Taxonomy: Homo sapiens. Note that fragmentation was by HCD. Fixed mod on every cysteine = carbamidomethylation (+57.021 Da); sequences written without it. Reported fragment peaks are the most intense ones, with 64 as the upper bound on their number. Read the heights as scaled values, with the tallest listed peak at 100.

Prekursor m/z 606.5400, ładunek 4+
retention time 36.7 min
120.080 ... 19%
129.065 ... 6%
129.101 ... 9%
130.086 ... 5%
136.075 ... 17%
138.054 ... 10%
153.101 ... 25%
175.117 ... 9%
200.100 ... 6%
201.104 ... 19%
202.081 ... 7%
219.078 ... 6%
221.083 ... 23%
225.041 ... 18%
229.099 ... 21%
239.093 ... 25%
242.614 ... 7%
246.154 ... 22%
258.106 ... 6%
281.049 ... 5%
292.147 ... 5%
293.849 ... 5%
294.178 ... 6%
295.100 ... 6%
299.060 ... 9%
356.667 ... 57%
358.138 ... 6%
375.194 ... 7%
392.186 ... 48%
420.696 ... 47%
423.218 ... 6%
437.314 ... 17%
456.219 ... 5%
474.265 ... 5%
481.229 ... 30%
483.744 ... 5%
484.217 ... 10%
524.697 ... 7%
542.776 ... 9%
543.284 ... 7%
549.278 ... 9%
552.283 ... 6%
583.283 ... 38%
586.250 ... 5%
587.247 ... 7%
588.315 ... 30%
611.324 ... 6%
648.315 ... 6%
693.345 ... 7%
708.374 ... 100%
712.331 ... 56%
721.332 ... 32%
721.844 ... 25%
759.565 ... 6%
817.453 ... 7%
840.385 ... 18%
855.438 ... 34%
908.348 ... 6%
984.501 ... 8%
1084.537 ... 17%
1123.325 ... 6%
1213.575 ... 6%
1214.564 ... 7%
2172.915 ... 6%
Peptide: AM[Oxidation]APPVEAGAAPMETQFPHVEAR (99%)
Mods: oxidation on M2 | Calculated monoisotopic mass: 2422.1410 Da | Share of listed intensity explained: 46% | Bonds covered: 15 of 22 | Measured neutral mass: 2422.131 Da | Order not shown by the fragments: A1-M2, A3-P5, A8-G9, P12-M13, T15-Q16
Peaks accounted for: 120.080 -> Imm-F; 175.117 -> y1; 200.100 -> internal-AGA; 219.078 -> b2; 246.154 -> y2; 258.106 -> internal-EAG; 294.178 -> internal-PPV; 358.138 -> internal-PME; 375.194 -> y3; 423.218 -> internal-PPVE; 474.265 -> y4; 481.229 -> y12(3+); 483.744 -> y8-17(2+); 484.217 -> b5; 542.776 -> y9(2+); 583.283 -> b6; 587.247 -> internal-PMETQ; 611.324 -> y5; 708.374 -> y6; 712.331 -> b7; 721.332 -> y12(2+); 840.385 -> b9; 855.438 -> y7; 1084.537 -> y9; 1213.575 -> y10